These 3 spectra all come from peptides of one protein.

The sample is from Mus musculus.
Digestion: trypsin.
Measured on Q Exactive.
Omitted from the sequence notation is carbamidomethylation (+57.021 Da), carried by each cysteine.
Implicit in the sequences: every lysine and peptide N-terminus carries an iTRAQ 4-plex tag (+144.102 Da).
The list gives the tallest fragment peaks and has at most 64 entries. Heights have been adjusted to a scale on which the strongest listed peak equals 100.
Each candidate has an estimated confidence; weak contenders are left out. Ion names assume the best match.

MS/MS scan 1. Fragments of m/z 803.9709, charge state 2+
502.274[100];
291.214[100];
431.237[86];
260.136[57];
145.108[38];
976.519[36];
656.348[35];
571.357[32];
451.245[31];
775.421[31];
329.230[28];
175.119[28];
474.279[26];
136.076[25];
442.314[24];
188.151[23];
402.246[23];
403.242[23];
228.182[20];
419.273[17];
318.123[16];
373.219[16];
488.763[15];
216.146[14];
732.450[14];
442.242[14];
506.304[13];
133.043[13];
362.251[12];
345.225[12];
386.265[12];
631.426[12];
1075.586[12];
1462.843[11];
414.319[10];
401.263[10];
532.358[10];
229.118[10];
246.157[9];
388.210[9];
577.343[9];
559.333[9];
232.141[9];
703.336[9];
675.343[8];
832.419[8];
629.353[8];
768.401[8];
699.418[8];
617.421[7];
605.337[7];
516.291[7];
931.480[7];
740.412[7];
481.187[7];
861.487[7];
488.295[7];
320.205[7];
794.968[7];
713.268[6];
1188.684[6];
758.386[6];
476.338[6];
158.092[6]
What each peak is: y1 +K 291.214, y2 +Q 419.273, y3 +L 532.358, y4 +V 631.426, b1 +S 232.141, b2 +L 345.225, b3 +K 617.421, b4 +D 732.450, b5 +E 861.487, b6 +D 976.519, b6++ 488.763, b7 +V 1075.586, y2-H2O 401.263, y2-NH3 402.246, prec-H2O++ 794.968, tag ion 145.108
Match: SLKDEDVLQK
ID confidence: 99%

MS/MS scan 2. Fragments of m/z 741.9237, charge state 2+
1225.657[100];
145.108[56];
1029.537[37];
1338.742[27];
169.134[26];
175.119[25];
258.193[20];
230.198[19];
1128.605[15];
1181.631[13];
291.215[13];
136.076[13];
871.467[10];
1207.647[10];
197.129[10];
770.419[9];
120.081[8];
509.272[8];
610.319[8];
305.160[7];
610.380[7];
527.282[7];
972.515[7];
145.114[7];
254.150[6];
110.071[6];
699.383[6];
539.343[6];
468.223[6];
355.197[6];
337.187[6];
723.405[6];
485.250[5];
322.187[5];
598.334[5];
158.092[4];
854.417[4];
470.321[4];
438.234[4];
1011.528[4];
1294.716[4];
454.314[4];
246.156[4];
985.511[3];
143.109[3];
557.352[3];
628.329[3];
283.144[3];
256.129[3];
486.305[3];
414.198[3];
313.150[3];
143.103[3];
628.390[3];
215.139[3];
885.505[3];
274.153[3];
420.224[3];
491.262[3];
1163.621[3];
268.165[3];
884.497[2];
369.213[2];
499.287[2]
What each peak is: y1 +R 175.119, y2 +F 322.187, y3 +Y 485.250, y4 +L 598.334, y5 +T 699.383, y6 +A 770.419, y7 +T 871.467, y8 +T 972.515, y9 +G 1029.537, y10 +V 1128.605, y11 +P 1225.657, b1 +L 258.193, b3 +PV 454.314, y1-NH3 158.092, y2-NH3 305.160, y3-NH3 468.223, y9-H2O 1011.528, y11-H2O 1207.647, a1 230.198, int(PV-CO) 169.134, int(PV) 197.129, int(TL) 215.139, int(PVG) 254.150, int(PVGT) 355.197, int(PVGTTA) 527.282, imm. F 120.081, imm. Y 136.076, tag ion 145.108
Match: LPVGTTATLYFR
ID confidence: 99%

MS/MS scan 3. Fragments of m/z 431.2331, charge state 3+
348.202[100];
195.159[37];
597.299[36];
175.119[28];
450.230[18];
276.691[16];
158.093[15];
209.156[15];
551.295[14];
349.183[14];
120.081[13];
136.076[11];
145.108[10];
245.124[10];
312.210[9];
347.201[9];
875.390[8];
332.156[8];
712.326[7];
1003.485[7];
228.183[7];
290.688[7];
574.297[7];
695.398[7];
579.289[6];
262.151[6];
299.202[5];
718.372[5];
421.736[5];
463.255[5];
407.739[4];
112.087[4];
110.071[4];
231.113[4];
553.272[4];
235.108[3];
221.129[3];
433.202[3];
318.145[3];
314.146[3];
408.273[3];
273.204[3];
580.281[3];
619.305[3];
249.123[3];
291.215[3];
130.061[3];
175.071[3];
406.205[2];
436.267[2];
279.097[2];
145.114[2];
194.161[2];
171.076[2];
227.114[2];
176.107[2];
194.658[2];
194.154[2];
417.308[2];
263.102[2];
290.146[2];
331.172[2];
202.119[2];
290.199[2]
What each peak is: y1 +R 175.119, y2 +S 262.151, y3 +S 349.183, y4 +T 450.230, y5 +F 597.299, y6 +D 712.326, y7 +Y 875.390, b1 +K 417.308, b1++ 209.156, b2++ +Y 290.688, b3 +D 695.398, b3++ 348.202, b4++ +F 421.736, y1-NH3 158.093, y2-NH3 245.124, y3-H2O 331.172, y3-NH3 332.156, y4-NH3 433.202, y5-H2O 579.289, y5-H2O++ 290.146, b5-H2O++ 463.255, int(SS) 175.071, int(FT-CO) 221.129, int(FT-H2O) 231.113, int(DF-CO) 235.108, int(FT) 249.123, int(DF) 263.102, int(YD) 279.097, imm. R-NH3 112.087, imm. F 120.081, imm. Y 136.076, tag ion 145.108
Match: KYDFTSSR
ID confidence: 99%

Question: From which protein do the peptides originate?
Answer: Very-long-chain enoyl-CoA reductase (Tecr, Q9CY27).

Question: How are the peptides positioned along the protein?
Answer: SLKDEDVLQK (58-67), LPVGTTATLYFR (68-79), KYDFTSSR (116-123).

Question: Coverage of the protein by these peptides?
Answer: Residues covered: 30; residues in the protein: 308; coverage: 10%.